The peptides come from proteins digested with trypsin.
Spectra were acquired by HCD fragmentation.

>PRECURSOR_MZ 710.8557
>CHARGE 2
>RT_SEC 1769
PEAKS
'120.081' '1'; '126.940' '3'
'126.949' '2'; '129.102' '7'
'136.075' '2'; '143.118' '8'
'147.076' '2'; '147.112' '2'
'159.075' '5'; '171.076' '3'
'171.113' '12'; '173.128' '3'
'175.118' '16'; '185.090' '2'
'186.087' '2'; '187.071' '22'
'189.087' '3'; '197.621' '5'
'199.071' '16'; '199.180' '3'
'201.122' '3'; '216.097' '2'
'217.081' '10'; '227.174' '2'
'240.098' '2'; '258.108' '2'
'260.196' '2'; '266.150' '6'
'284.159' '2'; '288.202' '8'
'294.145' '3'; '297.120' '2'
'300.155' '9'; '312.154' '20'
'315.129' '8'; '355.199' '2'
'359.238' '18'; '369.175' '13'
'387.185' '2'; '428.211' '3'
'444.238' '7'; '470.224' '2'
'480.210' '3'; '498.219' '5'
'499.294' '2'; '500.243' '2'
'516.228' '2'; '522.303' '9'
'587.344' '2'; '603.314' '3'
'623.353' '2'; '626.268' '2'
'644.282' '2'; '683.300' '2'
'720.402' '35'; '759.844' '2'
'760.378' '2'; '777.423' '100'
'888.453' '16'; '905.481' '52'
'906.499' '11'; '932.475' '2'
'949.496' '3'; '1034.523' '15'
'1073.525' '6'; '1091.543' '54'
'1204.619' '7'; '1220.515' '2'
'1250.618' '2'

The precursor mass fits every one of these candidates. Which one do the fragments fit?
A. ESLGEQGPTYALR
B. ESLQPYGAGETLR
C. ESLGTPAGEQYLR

A: ESLGEQGPTYALR.

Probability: 0.99
Fragment assignments: 777.42 y7, 1091.54 y10, 905.48 y8, 720.40 y6, 187.07 int(GE), 312.15 b3-H2O, 359.24 y3, 175.12 y1, 199.07 b2-H2O, 888.45 y8-NH3, 1034.52 y9, 369.18 b4-H2O, 171.11 int(LG), 217.08 b2, 522.30 y4, 300.16 int(LGE), 288.20 y2, 315.13 int(GEQ), 143.12 int(LG-CO), 444.24 y8-H2O 2+, 1204.62 y11, 1073.53 y10-H2O, 159.08 int(GE-CO), 498.22 b5-H2O, 201.12 int(SL), 189.09 a2, 173.13 int(SL-CO), 428.21 int(LGEQ), 683.30 b7-H2O, 136.08 Y immonium, 258.11 int(EQ), 240.10 int(EQ-H2O), 297.12 int(GEQ-H2O), 387.19 b4, 516.23 b5, 644.28 b6, 186.09 int(QG), 623.35 y5